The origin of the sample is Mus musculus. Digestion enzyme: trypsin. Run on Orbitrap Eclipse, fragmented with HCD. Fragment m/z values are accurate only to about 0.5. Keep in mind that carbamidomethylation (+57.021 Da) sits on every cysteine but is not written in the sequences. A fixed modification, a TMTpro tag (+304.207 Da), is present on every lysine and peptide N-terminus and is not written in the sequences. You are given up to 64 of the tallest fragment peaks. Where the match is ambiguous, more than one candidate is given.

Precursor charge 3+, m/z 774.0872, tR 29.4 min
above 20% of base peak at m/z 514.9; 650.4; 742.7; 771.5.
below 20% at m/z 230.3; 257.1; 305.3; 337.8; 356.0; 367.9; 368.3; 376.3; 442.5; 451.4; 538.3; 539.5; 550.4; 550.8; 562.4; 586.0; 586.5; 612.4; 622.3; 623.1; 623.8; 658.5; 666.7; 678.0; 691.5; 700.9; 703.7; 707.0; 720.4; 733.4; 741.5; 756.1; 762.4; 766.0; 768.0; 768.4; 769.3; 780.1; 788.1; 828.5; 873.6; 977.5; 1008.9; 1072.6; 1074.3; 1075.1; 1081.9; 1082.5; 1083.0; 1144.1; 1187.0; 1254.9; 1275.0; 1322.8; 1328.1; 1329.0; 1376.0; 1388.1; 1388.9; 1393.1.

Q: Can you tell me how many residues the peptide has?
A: Its length is 15 residues.

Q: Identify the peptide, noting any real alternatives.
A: RTAEHEAAQQDLQSK (99%)

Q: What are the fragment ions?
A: 451.4 y1; 538.3 y2; 666.7 y3; 780.1 y11^2; 562.4 b2; 550.8 b7^2; 586.0 b8^2; 771.5 b11^2; 514.9 b6^2 or b11^3; 768.4 p-H2O^3; 539.5 y2 isotope

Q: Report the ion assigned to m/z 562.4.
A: m/z 562.4 is due to b2, that is, the first 2 residues (RT), charge 1+.

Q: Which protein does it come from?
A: Kinectin (Ktn1, Q61595), residues 510 to 524.

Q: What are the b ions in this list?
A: b2, b7, b8 and b11.

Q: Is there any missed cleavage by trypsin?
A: 1, C-terminal to R1.